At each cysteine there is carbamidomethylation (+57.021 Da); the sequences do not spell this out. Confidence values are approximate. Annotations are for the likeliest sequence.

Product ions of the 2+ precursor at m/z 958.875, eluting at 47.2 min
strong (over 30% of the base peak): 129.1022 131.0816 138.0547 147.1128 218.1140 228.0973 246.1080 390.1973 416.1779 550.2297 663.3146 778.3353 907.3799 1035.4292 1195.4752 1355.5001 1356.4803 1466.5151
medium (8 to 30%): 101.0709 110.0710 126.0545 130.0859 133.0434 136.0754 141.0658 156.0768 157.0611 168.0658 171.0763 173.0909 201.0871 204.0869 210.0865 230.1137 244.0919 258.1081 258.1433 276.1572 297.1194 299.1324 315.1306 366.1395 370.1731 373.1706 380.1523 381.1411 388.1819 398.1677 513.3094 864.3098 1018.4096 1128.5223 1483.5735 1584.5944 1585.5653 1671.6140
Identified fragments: [(101.0709, "imm Q"), (129.1022, "y1-H2O"), (130.0859, "y1-NH3"), (131.0816, "a2"), (133.0434, "imm C(cam)"), (141.0658, "b2-H2O"), (147.1128, "y1"), (218.1140, "a3"), (228.0973, "b3-H2O"), (230.1137, "internal TQ"), (244.0919, "internal NE"), (246.1080, "b3"), (258.1081, "internal QE"), (258.1433, "y2-H2O"), (276.1572, "y2"), (315.1306, "b4-H2O"), (373.1706, "y3-NH3"), (390.1973, "y3"), (416.1779, "b5-H2O"), (550.2297, "y4"), (663.3146, "y5"), (778.3353, "y6"), (864.3098, "b8-H2O"), (907.3799, "y7"), (1018.4096, "y8-NH3"), (1035.4292, "y8"), (1195.4752, "y9"), (1355.5001, "y10"), (1466.5151, "y11-NH3"), (1483.5735, "y11"), (1584.5944, "y12"), (1671.6140, "y13")]
Sequences that fit:
1. GTSSTQCCQEDLCNEK (prob. 0.99)
Bond coverage: 13 of 15
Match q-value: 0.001
From protein: Lymphocyte antigen 6D (LY6D, Q14210)
Location: 80-95
Species: Homo sapiens
Peptide ends: one end was not made by the enzyme

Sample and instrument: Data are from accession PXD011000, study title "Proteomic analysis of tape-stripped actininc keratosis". The material is from Homo sapiens. Sample details: material: skin stratum corneum (tape strip); clinical group: actinic keratosis lesion. The digestion used trypsin. Fragmentation was carried out by HCD, with Q Exactive as the instrument.